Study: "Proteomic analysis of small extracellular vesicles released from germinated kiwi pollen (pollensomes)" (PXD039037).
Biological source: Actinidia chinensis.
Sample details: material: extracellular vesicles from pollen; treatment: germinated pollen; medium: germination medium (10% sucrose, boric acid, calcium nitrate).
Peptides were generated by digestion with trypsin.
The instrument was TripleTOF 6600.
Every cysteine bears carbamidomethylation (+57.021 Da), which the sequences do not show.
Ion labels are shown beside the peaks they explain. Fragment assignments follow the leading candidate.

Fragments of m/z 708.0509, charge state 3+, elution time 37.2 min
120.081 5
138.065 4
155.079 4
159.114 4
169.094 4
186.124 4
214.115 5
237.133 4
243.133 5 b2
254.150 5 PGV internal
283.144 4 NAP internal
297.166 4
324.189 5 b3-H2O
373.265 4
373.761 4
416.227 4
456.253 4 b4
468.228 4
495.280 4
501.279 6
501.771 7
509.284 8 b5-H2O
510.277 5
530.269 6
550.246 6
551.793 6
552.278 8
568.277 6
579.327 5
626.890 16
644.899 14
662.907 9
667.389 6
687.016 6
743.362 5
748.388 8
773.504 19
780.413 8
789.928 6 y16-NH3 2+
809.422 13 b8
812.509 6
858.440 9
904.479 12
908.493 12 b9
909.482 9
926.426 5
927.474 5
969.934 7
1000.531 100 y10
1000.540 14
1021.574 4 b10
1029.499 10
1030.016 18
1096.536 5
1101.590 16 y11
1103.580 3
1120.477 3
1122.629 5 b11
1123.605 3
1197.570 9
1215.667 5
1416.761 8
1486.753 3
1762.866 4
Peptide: ELVNAPANVLTPGVLAEEASK
How sure: probable, 90%
Mods: none; Monoisotopic mass: 2121.1317 Da; Precursor error: -0.4 ppm; Matched intensity: 35%; Bond coverage: 6 of 20; Residues whose order the peaks leave open: E1-L2, V3-N4, A5-N8, P12-K21